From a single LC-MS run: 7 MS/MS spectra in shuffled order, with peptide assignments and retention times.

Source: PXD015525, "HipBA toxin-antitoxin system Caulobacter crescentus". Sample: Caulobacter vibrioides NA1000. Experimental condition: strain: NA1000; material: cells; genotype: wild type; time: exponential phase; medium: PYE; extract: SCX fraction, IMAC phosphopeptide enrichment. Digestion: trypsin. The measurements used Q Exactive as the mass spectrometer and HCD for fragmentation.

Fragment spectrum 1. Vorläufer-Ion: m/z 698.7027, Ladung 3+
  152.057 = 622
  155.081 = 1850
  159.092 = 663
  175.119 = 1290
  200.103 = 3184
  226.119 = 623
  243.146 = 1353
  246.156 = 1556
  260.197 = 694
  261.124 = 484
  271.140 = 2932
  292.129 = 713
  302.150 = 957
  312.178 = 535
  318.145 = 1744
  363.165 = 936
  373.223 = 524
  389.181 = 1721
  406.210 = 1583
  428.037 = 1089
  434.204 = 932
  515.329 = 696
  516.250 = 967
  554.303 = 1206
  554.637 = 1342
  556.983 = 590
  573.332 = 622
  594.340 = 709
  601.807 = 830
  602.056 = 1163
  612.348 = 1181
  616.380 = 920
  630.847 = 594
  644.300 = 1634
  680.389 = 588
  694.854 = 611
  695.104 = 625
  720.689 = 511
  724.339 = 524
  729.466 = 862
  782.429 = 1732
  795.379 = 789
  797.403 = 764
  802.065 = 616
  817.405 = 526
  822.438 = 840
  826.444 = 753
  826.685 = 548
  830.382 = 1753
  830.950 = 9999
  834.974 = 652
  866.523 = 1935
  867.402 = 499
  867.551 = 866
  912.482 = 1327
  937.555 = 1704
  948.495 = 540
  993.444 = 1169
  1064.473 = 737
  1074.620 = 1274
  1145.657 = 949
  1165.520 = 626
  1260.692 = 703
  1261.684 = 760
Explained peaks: 155.08 = PG internal, 175.12 = y1, 200.10 = b3, 243.15 = a4, 261.12 = YP internal, 271.14 = b4, 302.15 = PGF internal, 318.15 = YPG internal, 389.18 = AYPG internal, 406.21 = a5, 434.20 = b5, 515.33 = y5, 516.25 = PGFVD internal, 573.33 = y11²⁺, 616.38 = y6, 630.85 = y12²⁺, 680.39 = y13²⁺, 729.47 = y7, 782.43 = y15²⁺, 822.44 = y16-NH3²⁺, 830.95 = y16²⁺, 866.52 = y8, 912.48 = y17²⁺, 937.56 = y9, 1074.62 = y10, 1145.66 = y11, 1260.69 = y12
Shortlist: {"GAAAYPGFVDAHAHLTGIGLR": "very high, 99%"}
Elution time: 24.2 minutes

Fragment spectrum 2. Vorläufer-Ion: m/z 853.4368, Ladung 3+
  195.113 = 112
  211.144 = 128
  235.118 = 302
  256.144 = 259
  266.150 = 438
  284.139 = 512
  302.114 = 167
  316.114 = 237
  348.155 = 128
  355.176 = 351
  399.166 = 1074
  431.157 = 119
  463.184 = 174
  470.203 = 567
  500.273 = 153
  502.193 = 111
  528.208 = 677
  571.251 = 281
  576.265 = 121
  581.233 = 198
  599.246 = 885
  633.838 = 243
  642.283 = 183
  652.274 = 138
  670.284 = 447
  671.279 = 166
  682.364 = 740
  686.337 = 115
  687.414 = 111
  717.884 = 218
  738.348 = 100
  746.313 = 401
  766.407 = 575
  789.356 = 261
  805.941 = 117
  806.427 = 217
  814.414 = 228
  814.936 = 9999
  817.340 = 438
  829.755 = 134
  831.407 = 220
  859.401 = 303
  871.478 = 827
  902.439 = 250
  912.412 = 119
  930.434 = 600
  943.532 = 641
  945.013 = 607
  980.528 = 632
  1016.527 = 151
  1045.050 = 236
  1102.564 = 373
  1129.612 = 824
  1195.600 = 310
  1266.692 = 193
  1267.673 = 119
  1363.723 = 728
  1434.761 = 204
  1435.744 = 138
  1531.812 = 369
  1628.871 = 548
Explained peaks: 195.11 = PP internal, 211.14 = LP internal, 235.12 = PH internal, 256.14 = PW-CO internal, 266.15 = PPA internal, 284.14 = PW internal, 302.11 = WD internal, 316.11 = DEA internal, 348.16 = EAF internal, 355.18 = b3, 399.17 = PWD internal, 431.16 = WDE internal, 463.18 = DEAF internal, 470.20 = b4, 502.19 = WDEA internal, 528.21 = PWDE internal, 571.25 = a5, 581.23 = b5-H2O, 599.25 = b5, 633.84 = y11²⁺, 652.27 = b6-H2O, 670.28 = b6, 682.36 = y12²⁺, 686.34 = PPAPHW internal, 687.41 = y6, 717.88 = y13²⁺, 746.31 = PWDEAF internal, 766.41 = y14²⁺, 806.43 = y15-NH3²⁺, 814.94 = y15²⁺, 829.76 = y22³⁺, 871.48 = y16²⁺, 902.44 = a8, 930.43 = b8, 943.53 = y9, 945.01 = y17²⁺, 980.53 = y18²⁺, 1045.05 = y19²⁺, 1102.56 = y20²⁺, 1129.61 = y10, 1363.72 = y12, 1434.76 = y13, 1531.81 = y14, 1628.87 = y15
Shortlist: {"APWDEAFLPPAPHWQGASQALIR": "very high, 99%"}
Elution time: 30.2 minutes

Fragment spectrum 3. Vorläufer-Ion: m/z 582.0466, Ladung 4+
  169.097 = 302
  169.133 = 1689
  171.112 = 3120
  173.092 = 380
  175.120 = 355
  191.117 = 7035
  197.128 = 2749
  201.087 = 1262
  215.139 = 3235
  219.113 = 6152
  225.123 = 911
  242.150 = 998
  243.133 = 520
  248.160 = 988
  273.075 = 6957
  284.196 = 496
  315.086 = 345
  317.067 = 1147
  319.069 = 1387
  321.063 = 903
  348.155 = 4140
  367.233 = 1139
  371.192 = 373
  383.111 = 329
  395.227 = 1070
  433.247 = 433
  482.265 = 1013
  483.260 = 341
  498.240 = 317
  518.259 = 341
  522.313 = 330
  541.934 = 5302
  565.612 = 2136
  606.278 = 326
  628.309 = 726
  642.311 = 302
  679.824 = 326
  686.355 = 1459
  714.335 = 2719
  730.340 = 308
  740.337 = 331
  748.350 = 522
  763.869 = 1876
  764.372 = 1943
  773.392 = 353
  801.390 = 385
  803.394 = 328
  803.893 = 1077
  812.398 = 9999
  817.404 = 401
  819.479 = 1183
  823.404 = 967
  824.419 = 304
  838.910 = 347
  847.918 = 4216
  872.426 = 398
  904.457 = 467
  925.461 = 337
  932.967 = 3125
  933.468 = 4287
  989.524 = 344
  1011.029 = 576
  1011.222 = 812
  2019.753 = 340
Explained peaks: 169.10 = AP internal, 169.13 = PV-CO internal, 171.11 = IG internal, 173.09 = AE-CO internal, 191.12 = a2, 197.13 = PV internal, 201.09 = AE internal, 215.14 = EI-CO internal, 219.11 = b2, 225.12 = EI-H2O internal, 242.15 = GLA internal, 243.13 = EI internal, 248.16 = y2, 284.20 = IGL internal, 348.16 = b3, 371.19 = AEIG internal, 395.23 = y3, 482.27 = y4, 518.26 = b5, 541.93 = y14³⁺, 565.61 = y15³⁺, 628.31 = y10²⁺, 686.36 = y6, 714.34 = y12²⁺, 763.87 = y13²⁺, 764.37 = y13²⁺ M+1, 803.39 = y14-H2O²⁺, 803.89 = y14-NH3²⁺, 812.40 = y14²⁺, 823.40 = y7, 838.91 = y15-H2O²⁺, 847.92 = y15²⁺, 904.46 = y16²⁺, 932.97 = y17²⁺, 933.47 = y17²⁺ M+1, 989.52 = y18²⁺
Shortlist: {"FAEIGLAPVGDRFEHGFSFTK": "very high, 99%"}
Elution time: 27.4 minutes

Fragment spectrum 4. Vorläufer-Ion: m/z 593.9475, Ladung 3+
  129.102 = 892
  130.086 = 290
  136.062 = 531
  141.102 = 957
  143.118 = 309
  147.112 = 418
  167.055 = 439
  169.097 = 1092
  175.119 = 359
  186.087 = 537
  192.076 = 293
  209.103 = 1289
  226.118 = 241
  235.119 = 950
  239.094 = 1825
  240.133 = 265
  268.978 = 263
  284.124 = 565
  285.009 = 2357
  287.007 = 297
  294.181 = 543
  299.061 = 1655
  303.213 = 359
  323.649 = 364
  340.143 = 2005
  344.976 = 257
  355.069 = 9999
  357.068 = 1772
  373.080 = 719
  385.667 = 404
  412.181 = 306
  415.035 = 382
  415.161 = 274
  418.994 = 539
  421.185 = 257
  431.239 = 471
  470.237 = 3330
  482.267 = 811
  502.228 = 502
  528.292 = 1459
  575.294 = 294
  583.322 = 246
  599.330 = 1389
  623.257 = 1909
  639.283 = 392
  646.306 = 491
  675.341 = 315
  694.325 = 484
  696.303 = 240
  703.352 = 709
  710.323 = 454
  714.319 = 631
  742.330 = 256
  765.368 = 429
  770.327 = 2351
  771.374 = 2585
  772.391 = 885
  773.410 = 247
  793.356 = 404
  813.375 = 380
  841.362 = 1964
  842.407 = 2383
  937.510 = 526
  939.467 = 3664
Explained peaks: 129.10 = y1-H2O, 130.09 = y1-NH3, 141.10 = PA-CO internal, 147.11 = y1, 169.10 = PA internal, 209.10 = b2, 226.12 = PAG internal, 235.12 = PH internal, 240.13 = APA internal, 284.12 = PAD internal, 294.18 = y2, 340.14 = b3, 385.67 = b7²⁺, 412.18 = b8-H2O²⁺, 415.16 = MPAD internal, 421.19 = b8²⁺, 431.24 = y3, 470.24 = y9²⁺, 502.23 = PADFA internal, 528.29 = y4, 599.33 = y5, 623.26 = b6, 742.33 = a7, 770.33 = b7, 771.37 = y7, 813.38 = a8, 841.36 = b8, 842.41 = y8, 939.47 = y9
Shortlist: {"AHMPADFAPAGDAPHFK": "very high, 99%"}
Elution time: 20.4 minutes

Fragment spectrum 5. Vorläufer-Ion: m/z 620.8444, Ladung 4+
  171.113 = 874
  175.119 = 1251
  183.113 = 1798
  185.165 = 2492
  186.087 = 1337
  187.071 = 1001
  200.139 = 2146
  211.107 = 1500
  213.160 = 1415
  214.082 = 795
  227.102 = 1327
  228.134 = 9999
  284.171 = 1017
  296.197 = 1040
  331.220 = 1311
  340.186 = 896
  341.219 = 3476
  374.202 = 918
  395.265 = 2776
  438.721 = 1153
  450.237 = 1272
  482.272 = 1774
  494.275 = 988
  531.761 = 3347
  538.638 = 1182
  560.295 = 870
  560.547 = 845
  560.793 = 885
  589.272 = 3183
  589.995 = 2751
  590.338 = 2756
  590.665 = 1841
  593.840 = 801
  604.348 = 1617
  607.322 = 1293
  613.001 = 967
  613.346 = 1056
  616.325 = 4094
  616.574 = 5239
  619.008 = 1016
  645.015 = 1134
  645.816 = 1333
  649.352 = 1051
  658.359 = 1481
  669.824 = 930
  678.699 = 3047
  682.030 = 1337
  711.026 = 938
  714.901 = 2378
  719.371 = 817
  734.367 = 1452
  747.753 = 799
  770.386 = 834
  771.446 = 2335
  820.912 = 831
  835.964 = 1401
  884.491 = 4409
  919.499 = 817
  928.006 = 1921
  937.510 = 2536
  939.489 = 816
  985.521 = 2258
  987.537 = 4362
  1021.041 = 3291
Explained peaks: 171.11 = VA internal, 185.17 = LV-CO internal, 187.07 = AD internal, 200.14 = a2, 211.11 = b2-NH3, 213.16 = LV internal, 227.10 = PE internal, 228.13 = b2, 284.17 = y2, 340.19 = PEL internal, 341.22 = b3, 494.28 = y8²⁺, 590.00 = y15³⁺, 593.84 = y10²⁺, 619.01 = y16³⁺, 649.35 = y11-H2O²⁺, 658.36 = y11²⁺, 714.90 = y12²⁺, 771.45 = y13²⁺, 835.96 = y14²⁺, 884.49 = y15²⁺, 919.50 = y16-NH3²⁺, 928.01 = y16²⁺, 987.54 = y8, 1021.04 = y18²⁺
Shortlist: {"LNLVADSPELLEAKPEHIQVHK": "very high, 99%"}
Elution time: 23.1 minutes

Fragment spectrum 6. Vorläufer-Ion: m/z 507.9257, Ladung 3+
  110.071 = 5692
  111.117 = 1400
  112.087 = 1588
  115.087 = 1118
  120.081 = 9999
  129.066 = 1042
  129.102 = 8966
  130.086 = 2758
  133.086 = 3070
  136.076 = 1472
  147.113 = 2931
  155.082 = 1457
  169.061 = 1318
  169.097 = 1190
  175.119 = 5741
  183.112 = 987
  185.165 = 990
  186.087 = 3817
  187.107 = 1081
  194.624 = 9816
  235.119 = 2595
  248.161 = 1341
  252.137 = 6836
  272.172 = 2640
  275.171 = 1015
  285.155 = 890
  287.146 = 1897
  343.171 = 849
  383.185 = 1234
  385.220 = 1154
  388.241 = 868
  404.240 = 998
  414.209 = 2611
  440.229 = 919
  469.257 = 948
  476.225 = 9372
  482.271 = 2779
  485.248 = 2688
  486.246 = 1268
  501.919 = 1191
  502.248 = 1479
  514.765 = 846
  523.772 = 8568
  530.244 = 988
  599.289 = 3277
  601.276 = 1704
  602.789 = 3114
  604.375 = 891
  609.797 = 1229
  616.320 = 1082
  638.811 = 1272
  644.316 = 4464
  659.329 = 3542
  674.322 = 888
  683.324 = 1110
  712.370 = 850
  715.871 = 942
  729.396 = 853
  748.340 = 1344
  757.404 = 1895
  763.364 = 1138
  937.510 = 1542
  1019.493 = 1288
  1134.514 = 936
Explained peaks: 112.09 = imm(R-NH3), 120.08 = imm(F), 169.10 = PA internal, 175.12 = y1, 194.62 = y3²⁺, 252.14 = y4²⁺, 287.15 = b5²⁺, 383.19 = y6²⁺, 388.24 = y3, 476.23 = b4, 486.25 = y4-NH3, 501.92 = precursor-H2O³⁺, 502.25 = precursor-NH3³⁺, 514.77 = y9-H2O²⁺, 523.77 = y9²⁺, 609.80 = y11²⁺, 616.32 = a6, 644.32 = b6, 674.32 = b12²⁺, 748.34 = y6-NH3, 757.40 = b7, 1019.49 = b9, 1134.51 = b10
Shortlist: {"FRGDPALFDDGRR": "very high, 99%"}
Elution time: 18.7 minutes

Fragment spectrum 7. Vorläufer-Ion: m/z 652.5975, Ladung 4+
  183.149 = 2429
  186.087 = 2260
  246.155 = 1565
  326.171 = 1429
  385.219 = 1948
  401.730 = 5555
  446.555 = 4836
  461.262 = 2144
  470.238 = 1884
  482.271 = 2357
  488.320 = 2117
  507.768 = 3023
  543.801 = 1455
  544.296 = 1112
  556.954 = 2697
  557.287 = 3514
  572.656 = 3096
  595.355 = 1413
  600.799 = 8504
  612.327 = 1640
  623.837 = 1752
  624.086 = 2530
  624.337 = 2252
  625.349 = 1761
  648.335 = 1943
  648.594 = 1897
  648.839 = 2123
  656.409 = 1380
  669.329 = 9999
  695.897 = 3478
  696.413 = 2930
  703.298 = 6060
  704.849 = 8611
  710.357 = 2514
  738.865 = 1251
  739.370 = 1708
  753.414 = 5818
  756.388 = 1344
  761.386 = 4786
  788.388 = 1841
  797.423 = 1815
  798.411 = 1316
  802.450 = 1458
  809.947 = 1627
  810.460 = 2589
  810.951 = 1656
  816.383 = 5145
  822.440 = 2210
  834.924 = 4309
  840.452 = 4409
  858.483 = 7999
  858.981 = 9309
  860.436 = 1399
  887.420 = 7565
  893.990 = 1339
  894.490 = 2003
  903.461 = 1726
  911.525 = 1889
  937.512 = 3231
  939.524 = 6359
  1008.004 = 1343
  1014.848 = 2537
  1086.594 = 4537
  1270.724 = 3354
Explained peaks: 385.22 = b3, 401.73 = y7²⁺, 446.56 = y12³⁺, 461.26 = b9-H2O²⁺, 470.24 = y13³⁺, 482.27 = b4, 507.77 = y9²⁺, 543.80 = b10²⁺, 556.95 = y15³⁺, 557.29 = y15³⁺ M+1, 595.36 = b5, 600.80 = y11²⁺, 623.84 = y23⁴⁺, 624.09 = y23⁴⁺ M+1, 624.34 = y23⁴⁺ M+2, 648.34 = precursor-NH3⁴⁺, 669.33 = y12²⁺, 704.85 = y13²⁺, 761.39 = y14²⁺, 797.42 = b15²⁺, 802.45 = y7, 822.44 = b8-H2O, 834.92 = y15²⁺, 840.45 = b8, 903.46 = b17²⁺, 911.53 = a9, 939.52 = b9, 1086.59 = b10, 1270.72 = b12
Shortlist: {"DRLPITGSVFLAHGEPDATEGLRR": "very high, 99%"}
Probable co-eluting peptide: SGRSDEALAPLDAAIARHPADVTLR, charge 4, m/z 651.35; its peaks: 488.32 = y4, 703.30 = b7, 816.38 = b8, 887.42 = b9
Elution time: 23.6 minutes